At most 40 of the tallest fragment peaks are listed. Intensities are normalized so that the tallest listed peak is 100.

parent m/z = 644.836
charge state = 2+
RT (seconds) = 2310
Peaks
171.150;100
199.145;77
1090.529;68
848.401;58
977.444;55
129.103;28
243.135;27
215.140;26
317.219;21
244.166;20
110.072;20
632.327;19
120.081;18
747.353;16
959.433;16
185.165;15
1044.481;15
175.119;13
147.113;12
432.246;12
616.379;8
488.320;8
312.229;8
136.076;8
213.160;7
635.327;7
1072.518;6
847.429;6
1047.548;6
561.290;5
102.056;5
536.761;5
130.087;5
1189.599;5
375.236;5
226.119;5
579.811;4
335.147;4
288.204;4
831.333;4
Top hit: VVIETDAEDGIK
Probability correct: 99%
Modified residues: none; Theoretical neutral mass: 1287.6558 Da; Explained intensity: 79%; Bonds covered: 10 of 11; Protein: Mitochondrial enolase superfamily member 1 (ENOSF1, Q7L5Y1); Location: 39-50; Taxon: Homo sapiens; Precursor neutral mass: 1287.657 Da; Stretches of unproven order: G10-I11
Ions assigned:
171.150 → a2
199.145 → b2
1090.529 → y10
848.401 → y8
977.444 → y9
129.103 → y1-H2O
243.135 → internal IE
215.140 → internal IE-CO
317.219 → y3
632.327 → y6
747.353 → y7
959.433 → y9-H2O
185.165 → internal VI-CO
147.113 → y1
432.246 → y4
312.229 → b3
213.160 → internal VI
1072.518 → y10-H2O
561.290 → y5
102.056 → E immonium
536.761 → y10-H2O^2
130.087 → y1-NH3
1189.599 → y11

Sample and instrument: Species of origin: Homo sapiens. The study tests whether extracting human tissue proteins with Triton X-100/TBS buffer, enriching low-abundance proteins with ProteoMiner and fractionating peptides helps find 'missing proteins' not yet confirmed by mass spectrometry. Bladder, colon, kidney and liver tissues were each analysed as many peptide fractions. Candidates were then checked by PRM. The sample: material: kidney tissue; method: LC-MS/MS, Q Exactive HF. Frag. method: HCD.